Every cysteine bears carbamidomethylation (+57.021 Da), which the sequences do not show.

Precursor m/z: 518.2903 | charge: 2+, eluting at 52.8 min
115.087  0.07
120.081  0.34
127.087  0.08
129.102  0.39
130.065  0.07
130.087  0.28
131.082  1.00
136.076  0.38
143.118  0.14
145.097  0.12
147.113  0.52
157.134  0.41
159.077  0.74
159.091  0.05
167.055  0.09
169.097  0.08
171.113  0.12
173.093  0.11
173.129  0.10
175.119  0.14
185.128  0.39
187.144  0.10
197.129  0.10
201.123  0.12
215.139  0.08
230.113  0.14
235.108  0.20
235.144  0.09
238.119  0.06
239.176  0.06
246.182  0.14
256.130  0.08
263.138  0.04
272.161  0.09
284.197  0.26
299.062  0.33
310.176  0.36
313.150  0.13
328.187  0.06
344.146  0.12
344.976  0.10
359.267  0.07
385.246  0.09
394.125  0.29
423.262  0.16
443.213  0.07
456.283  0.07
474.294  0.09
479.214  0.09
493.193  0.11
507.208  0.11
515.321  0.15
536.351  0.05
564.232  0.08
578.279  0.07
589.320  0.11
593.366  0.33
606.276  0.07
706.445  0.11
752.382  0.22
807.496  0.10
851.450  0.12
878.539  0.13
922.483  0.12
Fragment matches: y1 = 147.113, y2 = 246.182, y3 = 359.267, y4 = 474.294, y5 = 589.320, y6 = 752.382, y7 = 851.450, y8 = 922.483, b2 = 185.128, b3 = 284.197, y1-H2O = 129.102, y1-NH3 = 130.087, y4-H2O = 456.283, a2 = 157.134, int(DLV) = 328.187, int(DDL) = 344.146, int(YDD) = 394.125, int(DDLV) = 443.213, int(VYDD) = 493.193, int(YDDL) = 507.208, immonium Y = 136.076
Likeliest peptide: IAVYDDLVK - 99%
Molecular formula: C48H78N10O15 | Cleavages seen: 8 of 8 | Species: Phaeodactylum tricornutum | Residues whose order the peaks leave open: none

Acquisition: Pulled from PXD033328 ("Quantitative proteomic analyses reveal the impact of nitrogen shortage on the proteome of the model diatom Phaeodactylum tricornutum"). Derived from Phaeodactylum tricornutum. Sample details: strain: Pt1 CCMP2561; material: cells; time: 7 days. Digestion: trypsin. The spectra come from Q Exactive HF, and fragmentation was by HCD.